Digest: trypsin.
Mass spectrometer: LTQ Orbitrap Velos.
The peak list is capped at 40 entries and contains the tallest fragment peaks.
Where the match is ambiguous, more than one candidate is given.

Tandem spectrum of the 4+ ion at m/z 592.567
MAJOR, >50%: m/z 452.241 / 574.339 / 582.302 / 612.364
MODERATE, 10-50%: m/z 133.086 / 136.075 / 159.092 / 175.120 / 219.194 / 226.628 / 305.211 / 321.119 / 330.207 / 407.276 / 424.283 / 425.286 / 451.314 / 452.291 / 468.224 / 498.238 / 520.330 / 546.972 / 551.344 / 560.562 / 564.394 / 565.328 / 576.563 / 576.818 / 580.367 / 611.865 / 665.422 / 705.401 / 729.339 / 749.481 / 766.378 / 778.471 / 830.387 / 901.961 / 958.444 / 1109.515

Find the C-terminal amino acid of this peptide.
Arginine, symbol R.

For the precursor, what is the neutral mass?
2366.239 Da, obtained as 4 × (m/z − 1.00728).

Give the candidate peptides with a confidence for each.
(+304.21)-M(+15.99)LPEK(+304.21)WQTM(+15.99)PYFR
Confidence in the match: firm
Could also be: none in contention

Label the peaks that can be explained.
136.075 = imm Y | 159.092 = imm W | 175.120 = y1 | 305.211 = intact tag | 452.241 = b1 | 468.224 = y3-NH3 | 565.328 = b2 | 576.563 = prec-CH4SO⁴⁺ | 576.818 = prec-CH4SO⁴⁺ iso1 | 582.302 = y4 | 612.364 = b5²⁺ | 705.401 = b6²⁺ | 729.339 = y5 | 830.387 = y6 | 901.961 = y11²⁺ | 958.444 = y7

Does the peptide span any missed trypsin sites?
Yes; the enzyme missed 1, after K5.

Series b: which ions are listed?
b1, b2, b5 and b6.

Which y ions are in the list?
y1, y4, y5, y6, y7 and y11.

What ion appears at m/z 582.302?
The ion at m/z 582.302 is y4, corresponding to the last 4 residues (PYFR), charge 1+.